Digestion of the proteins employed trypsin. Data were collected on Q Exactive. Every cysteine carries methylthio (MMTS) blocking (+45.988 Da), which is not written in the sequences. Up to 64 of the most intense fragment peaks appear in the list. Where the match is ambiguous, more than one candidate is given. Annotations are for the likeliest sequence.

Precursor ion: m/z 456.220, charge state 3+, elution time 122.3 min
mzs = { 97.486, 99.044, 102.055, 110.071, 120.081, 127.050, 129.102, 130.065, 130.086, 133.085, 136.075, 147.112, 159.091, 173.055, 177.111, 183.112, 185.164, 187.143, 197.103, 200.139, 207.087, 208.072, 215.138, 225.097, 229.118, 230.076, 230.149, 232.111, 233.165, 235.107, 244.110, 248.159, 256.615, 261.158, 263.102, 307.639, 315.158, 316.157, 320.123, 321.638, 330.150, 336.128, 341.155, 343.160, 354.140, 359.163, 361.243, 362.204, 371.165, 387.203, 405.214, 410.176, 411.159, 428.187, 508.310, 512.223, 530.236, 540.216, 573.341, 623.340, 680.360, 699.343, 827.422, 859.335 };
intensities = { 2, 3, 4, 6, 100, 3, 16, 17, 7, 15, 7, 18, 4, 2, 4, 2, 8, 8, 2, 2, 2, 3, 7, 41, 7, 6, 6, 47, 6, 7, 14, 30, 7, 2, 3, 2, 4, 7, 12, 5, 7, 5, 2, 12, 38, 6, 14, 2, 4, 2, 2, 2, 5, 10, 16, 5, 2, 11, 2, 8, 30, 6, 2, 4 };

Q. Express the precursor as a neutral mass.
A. The expression (m/z − 1.00728) × 3 evaluates to 1365.638 Da.

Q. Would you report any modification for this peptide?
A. No, none to report.

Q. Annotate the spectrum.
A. y1 = 147.112, y2 = 248.159, y3 = 361.243, y4 = 508.310, y5 = 623.340, y6 = 680.360, y7 = 827.422, b2 = 225.097, b3 = 354.140, b4 = 540.216, b7 = 859.335, y1-H2O = 129.102, y1-NH3 = 130.086, y2-H2O = 230.149, y7-H2O++ = 405.214, b2-H2O = 207.087, b3-H2O = 336.128, a2 = 197.103, a4 = 512.223, internal-GD = 173.055, internal-IT-CO = 187.143, internal-IT = 215.138, internal-FI-CO = 233.165, internal-DF-CO = 235.107, internal-FI = 261.158, internal-DF = 263.102, internal-FGD = 320.123, internal-FIT = 362.204, imm(E) = 102.055, imm(H) = 110.071, imm(F) = 120.081, imm(W) = 159.091

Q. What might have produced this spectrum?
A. SHEWFGDFITK
Conf.: 99%

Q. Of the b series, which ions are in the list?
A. b2, b3, b4 and b7.

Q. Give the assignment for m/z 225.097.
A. The m/z 225.097 peak is b2, meaning the first 2 residues (SH), charge 1+.

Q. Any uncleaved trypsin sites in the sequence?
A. None present.

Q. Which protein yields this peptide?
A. CTP-dependent diacylglycerol kinase 1 (DGK1, Q12382), residues 61 to 71.